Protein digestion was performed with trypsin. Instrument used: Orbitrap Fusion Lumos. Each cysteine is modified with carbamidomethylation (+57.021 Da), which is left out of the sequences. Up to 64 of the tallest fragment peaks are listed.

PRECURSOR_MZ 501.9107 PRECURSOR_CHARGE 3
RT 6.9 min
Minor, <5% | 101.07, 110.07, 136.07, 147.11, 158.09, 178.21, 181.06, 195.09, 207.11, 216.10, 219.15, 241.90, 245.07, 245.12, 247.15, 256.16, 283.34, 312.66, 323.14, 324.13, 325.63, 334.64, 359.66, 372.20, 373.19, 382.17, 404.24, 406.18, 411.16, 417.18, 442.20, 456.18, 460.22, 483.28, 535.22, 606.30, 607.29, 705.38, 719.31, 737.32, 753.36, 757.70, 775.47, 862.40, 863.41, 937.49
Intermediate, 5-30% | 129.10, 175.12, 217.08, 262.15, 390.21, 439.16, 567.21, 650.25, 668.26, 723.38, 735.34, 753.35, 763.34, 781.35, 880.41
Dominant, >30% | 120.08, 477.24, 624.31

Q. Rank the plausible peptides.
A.
* DEGHQTLVFSQSR - 99%

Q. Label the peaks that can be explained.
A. 175.12 y1, 262.15 y2, 390.21 y3, 477.24 y4, 624.31 y5, 312.66 y5²⁺, 723.38 y6, 937.49 y8, 245.07 b2, 439.16 b4, 567.21 b5, 668.26 b6, 334.64 b6²⁺, 781.35 b7, 880.41 b8, 158.09 y1-NH3, 245.12 y2-NH3, 372.20 y3-H2O, 373.19 y3-NH3, 460.22 y4-NH3, 606.30 y5-H2O, 607.29 y5-NH3, 705.38 y6-H2O, 650.25 b6-H2O, 325.63 b6-H2O²⁺, 763.34 b7-H2O, 382.17 b7-H2O²⁺, 862.40 b8-H2O, 217.08 a2, 411.16 a4, 753.35 a7, 195.09 GH internal, 216.10 SQ internal, 219.15 VF-CO internal, 247.15 VF internal, 323.14 GHQ internal, 324.13 EGH internal, 101.07 imm Q, 110.07 imm H, 120.08 imm F

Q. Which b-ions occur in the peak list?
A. b2, b4, b5, b6, b7 and b8.

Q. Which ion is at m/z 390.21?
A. The ion y3 accounts for m/z 390.21: the last 3 residues (QSR), charge 1+.

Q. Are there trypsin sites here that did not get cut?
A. No missed cleavages.

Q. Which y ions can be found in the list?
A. y1, y2, y3, y4, y5, y6 and y8.